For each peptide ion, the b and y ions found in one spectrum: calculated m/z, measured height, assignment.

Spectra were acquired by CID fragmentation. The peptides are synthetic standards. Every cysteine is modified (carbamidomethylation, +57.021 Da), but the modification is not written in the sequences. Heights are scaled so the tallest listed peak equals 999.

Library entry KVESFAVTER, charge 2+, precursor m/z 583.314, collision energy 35
[175.119,30] "y1"
[228.171,50] "b2"
[304.162,20] "y2"
[357.213,60] "b3"
[405.209,120] "y3"
[444.245,20] "b4"
[504.278,120] "y4"
[575.315,440] "y5"
[591.314,40] "b5"
[662.351,40] "b6"
[722.383,200] "y6"
[761.419,70] "b7"
[809.415,460] "y7"
[862.467,20] "b8"
[938.458,999] "y8"
[991.509,60] "b9"
[1037.526,649] "y9"

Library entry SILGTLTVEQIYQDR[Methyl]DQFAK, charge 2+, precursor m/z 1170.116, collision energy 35
[365.218,90] "y3"
[371.229,50] "b4"
[472.277,10] "b5"
[493.277,300] "y4"
[585.361,90] "b6"
[608.304,60] "y5"
[649.330,40] "y10 2+"
[686.408,50] "b7"
[713.360,30] "y11 2+"
[777.881,70] "y12 2+"
[778.421,979] "y6"
[785.477,50] "b8"
[827.415,50] "y13 2+"
[866.467,30] "b15 2+"
[877.939,200] "y14 2+"
[893.448,300] "y7"
[914.519,60] "b9"
[923.981,350] "b16 2+"
[934.481,200] "y15 2+"
[985.005,40] "y16 2+"
[988.010,130] "b17 2+"
[1013.516,260] "y17 2+"
[1021.506,300] "y8"
[1042.578,170] "b10"
[1061.544,430] "b18 2+"
[1070.058,659] "y18 2+"
[1097.063,70] "b19 2+"
[1126.600,150] "y19 2+"
[1155.662,70] "b11"
[1184.569,789] "y9"
[1297.654,440] "y10"
[1318.725,20] "b12"
[1425.712,599] "y11"
[1554.755,999] "y12"
[1561.811,170] "b14"
[1653.823,280] "y13"
[1731.928,60] "b15"
[1754.871,390] "y14"
[1846.954,480] "b16"
[1867.955,100] "y15"
[1975.013,90] "b17"

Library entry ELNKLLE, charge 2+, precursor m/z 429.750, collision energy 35
[148.060,999] "y1"
[243.134,87] "b2"
[261.145,369] "y2"
[356.224,65] "b6 2+"
[374.229,282] "y3"
[502.324,87] "y4"
[598.356,87] "b5"
[616.366,195] "y5"
[711.440,282] "b6"

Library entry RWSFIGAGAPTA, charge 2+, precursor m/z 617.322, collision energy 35
[191.103,10] "y2"
[288.155,470] "y3"
[359.193,30] "y4"
[416.214,50] "y5"
[430.220,20] "b3"
[438.230,10] "b8 2+"
[473.748,40] "b9 2+"
[487.251,30] "y6"
[522.275,70] "b10 2+"
[544.273,180] "y7"
[572.799,130] "b11 2+"
[577.288,60] "b4"
[657.357,30] "y8"
[690.372,140] "b5"
[747.394,30] "b6"
[804.425,20] "y9"
[818.431,170] "b7"
[875.452,50] "b8"
[891.457,20] "y10"
[946.489,999] "b9"

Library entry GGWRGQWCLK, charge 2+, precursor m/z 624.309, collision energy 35
[260.197,222] "y2"
[301.130,33] "b3"
[414.699,155] "b7 2+"
[420.228,366] "y3"
[457.231,211] "b4"
[474.248,33] "y7 2+"
[494.714,278] "b8 2+"
[514.252,89] "b5"
[551.256,189] "b9 2+"
[567.287,189] "y8 2+"
[595.798,78] "y9 2+"
[606.307,533] "y4"
[642.311,433] "b6"
[734.365,44] "y5"
[791.387,333] "y6"
[828.390,599] "b7"
[947.488,44] "y7"
[988.421,755] "b8"
[1101.505,999] "b9"

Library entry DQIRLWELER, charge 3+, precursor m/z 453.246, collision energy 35
[175.119,52] "y1"
[209.126,69] "y3 2+"
[244.093,413] "b2"
[257.143,34] "b4 2+"
[304.162,103] "y2"
[313.685,17] "b5 2+"
[357.177,52] "b3"
[366.687,69] "y5 2+"
[406.724,172] "b6 2+"
[417.246,431] "y3"
[423.229,34] "y6 2+"
[471.246,241] "b7 2+"
[501.280,775] "y7 2+"
[513.278,69] "b4"
[546.288,448] "y4"
[557.822,999] "y8 2+"
[626.362,103] "b5"
[732.367,52] "y5"
[812.441,52] "b6"
[941.484,17] "b7"